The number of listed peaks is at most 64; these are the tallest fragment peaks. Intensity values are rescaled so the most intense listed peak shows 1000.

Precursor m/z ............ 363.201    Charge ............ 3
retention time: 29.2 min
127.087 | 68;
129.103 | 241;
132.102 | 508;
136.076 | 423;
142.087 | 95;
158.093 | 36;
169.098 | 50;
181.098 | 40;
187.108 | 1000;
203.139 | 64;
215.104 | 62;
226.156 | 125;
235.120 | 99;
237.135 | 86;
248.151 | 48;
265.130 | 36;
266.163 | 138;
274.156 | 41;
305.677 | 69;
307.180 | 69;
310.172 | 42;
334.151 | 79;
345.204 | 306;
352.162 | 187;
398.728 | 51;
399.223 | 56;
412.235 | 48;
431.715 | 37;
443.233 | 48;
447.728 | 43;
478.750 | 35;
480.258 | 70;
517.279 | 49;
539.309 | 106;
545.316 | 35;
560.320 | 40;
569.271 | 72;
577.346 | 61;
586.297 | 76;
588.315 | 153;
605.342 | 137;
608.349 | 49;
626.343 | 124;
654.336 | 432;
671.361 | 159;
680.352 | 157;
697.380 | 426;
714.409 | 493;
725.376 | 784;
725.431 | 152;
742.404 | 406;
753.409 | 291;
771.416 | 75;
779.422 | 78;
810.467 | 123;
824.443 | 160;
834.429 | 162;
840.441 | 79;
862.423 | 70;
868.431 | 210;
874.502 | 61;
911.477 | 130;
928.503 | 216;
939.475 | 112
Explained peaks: y1 (132.102), imm(Y) (136.076), a2 (187.108), y2 (203.139), b2 (215.104), b3-H2O (334.151), b3 (352.162), b7++ (443.233), b8++ (478.750), b4 (480.258), b5 (608.349), b6-H2O (753.409), b6 (771.416), b7-NH3 (868.431), b8-NH3 (939.475)
Peptide matches:
1) DVHKKYNAL	secure
Elemental formula: C49H78N14O14
Explained intensity: 32%
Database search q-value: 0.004
Species: Homo sapiens
Order not fixed by the main ion series: D1-V2

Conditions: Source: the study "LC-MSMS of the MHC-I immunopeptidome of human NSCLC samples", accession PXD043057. Organism: Homo sapiens. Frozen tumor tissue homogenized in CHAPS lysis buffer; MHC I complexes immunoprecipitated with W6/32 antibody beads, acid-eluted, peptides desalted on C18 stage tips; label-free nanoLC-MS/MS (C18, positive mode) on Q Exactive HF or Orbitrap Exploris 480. Sample conditions: material: lung tumor tissue; clinical group: non-small cell lung carcinoma; extract: MHC class I immunoprecipitation (W6/32), eluted peptides. The experiment did not involve protease digestion of the sample.